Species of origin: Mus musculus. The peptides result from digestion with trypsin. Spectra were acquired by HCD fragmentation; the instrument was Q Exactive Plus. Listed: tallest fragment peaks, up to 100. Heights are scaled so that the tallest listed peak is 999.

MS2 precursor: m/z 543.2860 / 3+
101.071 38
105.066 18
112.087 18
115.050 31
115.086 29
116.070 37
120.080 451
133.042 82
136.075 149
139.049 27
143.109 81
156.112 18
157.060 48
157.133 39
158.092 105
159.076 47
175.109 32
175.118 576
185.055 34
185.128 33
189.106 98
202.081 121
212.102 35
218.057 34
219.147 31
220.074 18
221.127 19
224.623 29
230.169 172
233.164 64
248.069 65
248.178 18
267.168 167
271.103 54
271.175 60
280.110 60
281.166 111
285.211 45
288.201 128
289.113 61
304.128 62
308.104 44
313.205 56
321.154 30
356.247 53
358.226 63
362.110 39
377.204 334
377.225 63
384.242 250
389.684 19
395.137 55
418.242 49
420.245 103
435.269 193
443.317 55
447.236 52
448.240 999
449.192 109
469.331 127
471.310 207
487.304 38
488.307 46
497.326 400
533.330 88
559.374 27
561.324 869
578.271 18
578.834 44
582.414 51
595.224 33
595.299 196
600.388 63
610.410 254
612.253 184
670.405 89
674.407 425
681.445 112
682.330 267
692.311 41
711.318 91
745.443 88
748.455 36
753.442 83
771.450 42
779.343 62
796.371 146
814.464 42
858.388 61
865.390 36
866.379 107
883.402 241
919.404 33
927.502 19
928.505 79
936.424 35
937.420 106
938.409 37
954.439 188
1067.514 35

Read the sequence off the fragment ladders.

In neutral form, the 3+ precursor at m/z 543.2860 has a mass of 1626.836 Da.

From the C-terminus, the y series, with water plus one proton (19.018) as its origin:
y1 175.118: +156.100 = R
y2 288.201: +113.083 = L/I
y3 435.269: +147.068 = F
y4 595.299: +160.030 = C(+57.02)
y5 682.330: +87.031 = S
y6 796.371: +114.041 = N
y7 883.402: +87.031 = S
y8 954.439: +71.037 = A
Last y ion to whole peptide (MH+): 673.40 = a stretch of undetermined residues

From the N-terminus, the b series, with one proton (1.007) as its origin:
b1 377.204: +376.197 = M(+15.99) with the terminal +229.16
b2 448.240: +71.036 = A
b3 561.324: +113.084 = L/I
b4 674.407: +113.083 = L/I
b5 745.443: +71.036 = A

The matched sequence, (+229.16)-M(+15.99)ALLASNSC(+57.02)FIR, has a theoretical mass of 1626.842 Da. Caveat: nothing in these steps tells L from I.

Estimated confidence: 99%
Fragment ions: 112.087 = R-NH3 immonium; 120.080 = F immonium; 133.042 = C(cam) immonium; 157.133 = AL-CO internal; 158.092 = y1-NH3; 159.076 = AS internal; 175.118 = y1; 185.128 = AL internal; 202.081 = SN internal; 220.074 = SC(+57.02)-CO internal; 230.169 = intact tag; 248.069 = SC(+57.02) internal; 271.103 = SNS-H2O internal; 271.175 = y2-NH3; 280.110 = C(+57.02)F-CO internal; 288.201 = y2; 289.113 = SNS internal; 308.104 = C(+57.02)F internal; 362.110 = NSC(+57.02) internal; 377.204 = b1; 384.242 = b2-CH4SO; 389.684 = y6-H2O++; 395.137 = SC(+57.02)F internal; 418.242 = y3-NH3; 420.245 = a2; 435.269 = y3; 448.240 = b2; 497.326 = b3-CH4SO; 533.330 = a3; 561.324 = b3; 578.271 = y4-NH3; 595.299 = y4; 610.410 = b4-CH4SO; 674.407 = b4; 681.445 = b5-CH4SO; 682.330 = y5; 745.443 = b5; 779.343 = y6-NH3; 796.371 = y6; 814.464 = b6-H2O; 865.390 = y7-H2O; 866.379 = y7-NH3; 883.402 = y7; 928.505 = b7-H2O; 936.424 = y8-H2O; 937.420 = y8-NH3; 954.439 = y8